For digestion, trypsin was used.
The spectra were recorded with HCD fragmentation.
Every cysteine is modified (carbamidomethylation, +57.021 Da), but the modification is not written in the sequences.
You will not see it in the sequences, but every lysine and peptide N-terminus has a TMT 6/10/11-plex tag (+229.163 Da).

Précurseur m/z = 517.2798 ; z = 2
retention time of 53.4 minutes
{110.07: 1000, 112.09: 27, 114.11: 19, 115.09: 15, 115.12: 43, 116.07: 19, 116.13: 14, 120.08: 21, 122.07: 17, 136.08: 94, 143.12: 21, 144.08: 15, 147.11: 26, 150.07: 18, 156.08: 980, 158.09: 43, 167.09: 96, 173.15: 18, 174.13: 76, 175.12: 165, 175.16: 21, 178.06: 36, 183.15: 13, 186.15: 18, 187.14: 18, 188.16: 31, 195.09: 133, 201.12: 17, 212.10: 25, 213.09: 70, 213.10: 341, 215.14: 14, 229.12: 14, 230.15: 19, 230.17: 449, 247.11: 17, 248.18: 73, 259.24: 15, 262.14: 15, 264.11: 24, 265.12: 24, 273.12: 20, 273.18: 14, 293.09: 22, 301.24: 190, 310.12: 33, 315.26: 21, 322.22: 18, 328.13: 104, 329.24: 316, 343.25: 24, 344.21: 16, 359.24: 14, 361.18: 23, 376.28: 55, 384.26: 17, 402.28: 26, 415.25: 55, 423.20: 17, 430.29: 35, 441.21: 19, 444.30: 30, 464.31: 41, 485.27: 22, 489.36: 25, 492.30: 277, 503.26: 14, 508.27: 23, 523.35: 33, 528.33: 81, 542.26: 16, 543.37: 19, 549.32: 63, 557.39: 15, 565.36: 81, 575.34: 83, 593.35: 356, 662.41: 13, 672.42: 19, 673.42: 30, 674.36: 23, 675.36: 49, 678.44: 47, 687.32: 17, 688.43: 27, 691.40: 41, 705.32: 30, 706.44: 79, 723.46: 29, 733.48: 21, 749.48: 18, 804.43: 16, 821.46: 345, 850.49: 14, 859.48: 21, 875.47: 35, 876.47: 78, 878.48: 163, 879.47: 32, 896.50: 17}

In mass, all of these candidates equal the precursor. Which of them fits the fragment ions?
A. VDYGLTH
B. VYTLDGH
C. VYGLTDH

It is B, VYTLDGH. The number of matched b and y ions is 4 for A, 12 for B and 8 for C.

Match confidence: 99%
Annotated peaks: 110.07 -> imm(H), 156.08 -> y1, 230.17 -> cleaved tag, 593.35 -> b3, 821.46 -> b5, 213.10 -> y2, 329.24 -> b1, 492.30 -> b2, 301.24 -> a1, 878.48 -> b6, 195.09 -> y2-H2O, 328.13 -> y3, 136.08 -> imm(Y), 575.34 -> b3-H2O, 565.36 -> a3, 706.44 -> b4, 678.44 -> a4, 464.31 -> a2, 310.12 -> y3-H2O, 705.32 -> y6, 688.43 -> b4-H2O, 212.10 -> y4-H2O^2+, 265.12 -> internal YT, 508.27 -> precursor-H2O^2+, 441.21 -> y4, 187.14 -> internal TL-CO, 247.11 -> internal YT-H2O, 687.32 -> y6-H2O, 423.20 -> y4-H2O, 201.12 -> internal LD-CO, 542.26 -> y5, 215.14 -> internal TL, 229.12 -> internal LD